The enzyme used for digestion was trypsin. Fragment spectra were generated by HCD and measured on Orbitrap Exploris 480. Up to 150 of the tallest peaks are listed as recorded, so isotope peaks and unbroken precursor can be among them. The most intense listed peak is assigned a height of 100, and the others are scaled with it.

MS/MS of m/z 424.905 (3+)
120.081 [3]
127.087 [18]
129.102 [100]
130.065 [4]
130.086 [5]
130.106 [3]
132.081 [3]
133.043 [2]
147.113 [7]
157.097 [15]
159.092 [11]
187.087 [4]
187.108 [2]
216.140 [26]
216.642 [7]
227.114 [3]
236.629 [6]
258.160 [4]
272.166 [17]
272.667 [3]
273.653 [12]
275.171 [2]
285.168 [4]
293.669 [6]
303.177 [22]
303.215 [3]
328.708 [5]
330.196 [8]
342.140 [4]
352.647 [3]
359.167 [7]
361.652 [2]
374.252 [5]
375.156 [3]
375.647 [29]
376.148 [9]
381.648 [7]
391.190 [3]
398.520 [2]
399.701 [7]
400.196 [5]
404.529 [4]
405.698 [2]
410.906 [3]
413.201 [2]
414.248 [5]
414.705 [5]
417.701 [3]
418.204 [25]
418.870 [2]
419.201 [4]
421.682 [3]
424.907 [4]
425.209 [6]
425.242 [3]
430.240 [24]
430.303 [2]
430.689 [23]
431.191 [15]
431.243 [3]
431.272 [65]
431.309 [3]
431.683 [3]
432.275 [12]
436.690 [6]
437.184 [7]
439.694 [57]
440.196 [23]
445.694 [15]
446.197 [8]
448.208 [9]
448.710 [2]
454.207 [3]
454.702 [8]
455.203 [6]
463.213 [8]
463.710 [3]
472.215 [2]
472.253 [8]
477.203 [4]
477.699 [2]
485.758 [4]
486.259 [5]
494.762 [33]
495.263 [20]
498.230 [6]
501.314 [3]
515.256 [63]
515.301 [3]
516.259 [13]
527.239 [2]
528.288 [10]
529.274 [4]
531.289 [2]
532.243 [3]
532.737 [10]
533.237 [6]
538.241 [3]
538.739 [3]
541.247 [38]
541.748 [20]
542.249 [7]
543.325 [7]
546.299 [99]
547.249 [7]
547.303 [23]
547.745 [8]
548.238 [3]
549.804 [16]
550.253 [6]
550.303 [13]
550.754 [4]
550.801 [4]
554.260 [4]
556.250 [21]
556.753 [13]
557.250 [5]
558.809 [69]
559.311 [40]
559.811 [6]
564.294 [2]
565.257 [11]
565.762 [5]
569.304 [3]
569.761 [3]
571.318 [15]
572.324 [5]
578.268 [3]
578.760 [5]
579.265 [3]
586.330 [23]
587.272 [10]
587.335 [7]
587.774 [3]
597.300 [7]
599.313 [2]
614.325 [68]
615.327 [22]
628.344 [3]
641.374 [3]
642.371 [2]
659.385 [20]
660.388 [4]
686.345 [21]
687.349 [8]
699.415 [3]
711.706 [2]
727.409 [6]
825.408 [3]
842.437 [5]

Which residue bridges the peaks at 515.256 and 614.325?
The residue mass of valine (V) is 99.068, which matches the gap of 99.069.

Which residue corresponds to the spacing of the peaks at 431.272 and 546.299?
The spacing of 115.027 matches aspartate (D), whose residue mass is 115.027.

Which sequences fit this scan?
[Carbamyl]-ISRDVLDGARK
Match probability: 85%

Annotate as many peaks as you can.
129.10 a1
130.09 y1-NH3
130.11 a1+i
147.11 y1
157.10 b1
216.14 y4^2
216.64 y4^2+i
273.65 y5^2
285.17 int GAR
303.22 y2
330.20 y6^2
359.17 int SRD
374.25 y3
400.20 int DGAR
414.25 y4-NH3
424.91 precursor^3
425.24 precursor^3+i
431.27 y4
432.28 y4+i
498.23 b4-NH3
515.26 b4
516.26 b4+i
528.29 y5-H2O
529.27 y5-NH3
546.30 y5
547.30 y5+i
549.80 y10-H2O^2
550.30 y10-H2O^2+i
550.80 y10-H2O^2+2i
558.81 y10^2
559.31 y10^2+i
559.81 y10^2+2i
586.33 a5
587.34 a5+i
597.30 b5-NH3
614.33 b5
615.33 b5+i
641.37 y6-H2O
642.37 y6-H2O+i
659.39 y6
660.39 y6+i
699.42 a6
727.41 b6
825.41 b7-NH3
842.44 b7

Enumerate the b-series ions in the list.
b1, b4, b5, b6 and b7.

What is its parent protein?
Cyclin-T-like (LOC113504303, A0A7E5WQB7), residues 759 to 769.

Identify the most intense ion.
The m/z 129.102 peak is a1, meaning the first residue (I), charge 1+, minus CO.

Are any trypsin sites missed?
Cleavage was missed after R3 and R10, for a total of 2.